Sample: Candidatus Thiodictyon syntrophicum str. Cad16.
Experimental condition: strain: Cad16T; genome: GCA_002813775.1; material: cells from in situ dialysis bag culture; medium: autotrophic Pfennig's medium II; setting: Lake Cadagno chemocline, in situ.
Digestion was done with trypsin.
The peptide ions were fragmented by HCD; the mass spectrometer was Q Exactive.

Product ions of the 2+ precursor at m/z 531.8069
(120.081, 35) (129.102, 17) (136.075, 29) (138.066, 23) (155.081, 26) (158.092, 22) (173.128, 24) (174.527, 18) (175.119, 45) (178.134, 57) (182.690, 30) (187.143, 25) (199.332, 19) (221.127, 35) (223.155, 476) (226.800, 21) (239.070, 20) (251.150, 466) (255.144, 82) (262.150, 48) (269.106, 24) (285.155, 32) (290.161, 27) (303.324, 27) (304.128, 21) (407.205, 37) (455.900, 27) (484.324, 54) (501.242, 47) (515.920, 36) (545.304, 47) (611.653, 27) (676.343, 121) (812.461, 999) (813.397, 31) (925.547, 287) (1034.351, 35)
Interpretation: HLGAAEVLPR [90%]
Mods: none
Formula: C47H79N15O13
Calculated monoisotopic mass: 1061.5982 Da
Error: +1.0 ppm
Matched intensity: 72%
Cleavages seen: 4 of 9
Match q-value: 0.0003
Protein match: Oxidoreductase (THSYN_24365, A0A2K8UEA7)
Residues: 192-201
Measured neutral mass: 1061.599 Da
Peaks accounted for: y8 at 812.461, a2 at 223.155, b2 at 251.150, y9 at 925.547, y2-NH3 at 255.144, y4 at 484.324, y1 at 175.119, b3-H2O at 290.161, y1-NH3 at 158.092